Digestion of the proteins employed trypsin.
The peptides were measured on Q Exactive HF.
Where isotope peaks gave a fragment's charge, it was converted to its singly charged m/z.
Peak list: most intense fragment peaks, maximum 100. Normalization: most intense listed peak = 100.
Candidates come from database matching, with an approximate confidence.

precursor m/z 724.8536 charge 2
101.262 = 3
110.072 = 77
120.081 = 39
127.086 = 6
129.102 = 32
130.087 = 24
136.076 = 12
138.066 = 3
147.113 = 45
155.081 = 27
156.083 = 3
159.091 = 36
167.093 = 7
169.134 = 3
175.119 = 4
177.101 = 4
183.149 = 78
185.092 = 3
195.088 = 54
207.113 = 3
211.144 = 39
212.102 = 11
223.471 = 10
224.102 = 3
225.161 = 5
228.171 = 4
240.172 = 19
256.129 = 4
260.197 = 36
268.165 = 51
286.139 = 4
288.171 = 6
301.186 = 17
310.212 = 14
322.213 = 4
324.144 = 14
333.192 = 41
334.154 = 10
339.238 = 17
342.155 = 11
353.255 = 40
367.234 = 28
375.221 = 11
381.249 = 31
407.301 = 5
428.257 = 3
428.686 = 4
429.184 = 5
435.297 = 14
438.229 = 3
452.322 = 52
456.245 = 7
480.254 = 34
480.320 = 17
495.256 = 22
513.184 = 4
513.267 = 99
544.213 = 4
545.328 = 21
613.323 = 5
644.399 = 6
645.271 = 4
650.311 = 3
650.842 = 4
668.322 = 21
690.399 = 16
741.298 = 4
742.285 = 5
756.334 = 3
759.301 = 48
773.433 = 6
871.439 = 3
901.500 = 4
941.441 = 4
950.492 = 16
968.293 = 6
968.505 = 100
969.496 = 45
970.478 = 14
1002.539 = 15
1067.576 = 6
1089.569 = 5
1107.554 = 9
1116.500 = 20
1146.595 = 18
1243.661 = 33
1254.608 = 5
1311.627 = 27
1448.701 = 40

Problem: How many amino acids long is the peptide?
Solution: Its length is 12 residues.

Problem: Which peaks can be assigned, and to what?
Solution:
y1: 147.113
y2: 333.192
y3: 480.254
y5: 690.399
y9: 1107.554
y10: 1254.608
y11: 1311.627
b2: 195.088
b3: 342.155
b4: 429.184
b5: 544.213
b6: 645.271
b7: 759.301
b8^2+: 428.686
b10: 1116.500
y1-H2O: 129.102
y1-NH3: 130.087
b3-H2O: 324.144
b7-H2O: 741.298
b7-NH3: 742.285
a2: 167.093
p: 1448.701
imm(H): 110.072
imm(F): 120.081
imm(W): 159.091

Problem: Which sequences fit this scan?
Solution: HGFSDTNPIFWK, 99%

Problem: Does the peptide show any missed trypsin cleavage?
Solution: Missed sites: 0.

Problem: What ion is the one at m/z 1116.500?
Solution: m/z 1116.500 corresponds to b10, i.e. the first 10 residues (HGFSDTNPIF), charge 1+.

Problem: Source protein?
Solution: Proteasome subunit beta (BJF96_g2190, A0A2J8DEN8), residues 259 to 270.